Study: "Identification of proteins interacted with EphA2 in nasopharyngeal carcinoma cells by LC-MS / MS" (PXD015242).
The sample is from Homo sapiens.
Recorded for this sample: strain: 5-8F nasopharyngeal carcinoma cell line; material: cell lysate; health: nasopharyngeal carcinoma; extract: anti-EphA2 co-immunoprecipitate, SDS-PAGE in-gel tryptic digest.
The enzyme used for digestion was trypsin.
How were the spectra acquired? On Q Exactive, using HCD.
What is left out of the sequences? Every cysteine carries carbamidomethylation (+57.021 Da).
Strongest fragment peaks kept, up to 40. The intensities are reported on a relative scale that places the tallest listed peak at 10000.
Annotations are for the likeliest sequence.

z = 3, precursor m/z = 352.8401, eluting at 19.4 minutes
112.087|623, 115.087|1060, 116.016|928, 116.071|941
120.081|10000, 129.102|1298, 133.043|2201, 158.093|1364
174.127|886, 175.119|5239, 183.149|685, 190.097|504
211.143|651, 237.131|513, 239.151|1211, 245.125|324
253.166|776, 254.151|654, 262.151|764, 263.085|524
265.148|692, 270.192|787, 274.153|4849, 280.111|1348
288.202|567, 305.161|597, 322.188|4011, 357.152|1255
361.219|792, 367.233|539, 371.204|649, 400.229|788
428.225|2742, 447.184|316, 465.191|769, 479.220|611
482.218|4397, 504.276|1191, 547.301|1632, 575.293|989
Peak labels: 175.119 y1; 322.188 y2; 482.218 y3; 479.220 y7 2+; 371.204 b3; 428.225 b4; 575.293 b5; 158.093 y1-NH3; 305.161 y2-NH3; 465.191 y3-NH3; 239.151 b2-NH3; 120.081 b2-NH3 2+; 400.229 a4; 547.301 a5; 112.087 immonium R-NH3; 133.043 immonium C(cam)
Match: VRDGFCFR (confidence 0.99)
PTMs: only the fixed ones | Molecular formula: C46H69N15O12S | Calculated mass: 1055.4971 Da | Precursor mass error: +1.3 ppm | Cleavages seen: 6 of 7 | Species: Homo sapiens | Order not fixed by the main ion series: R2-D3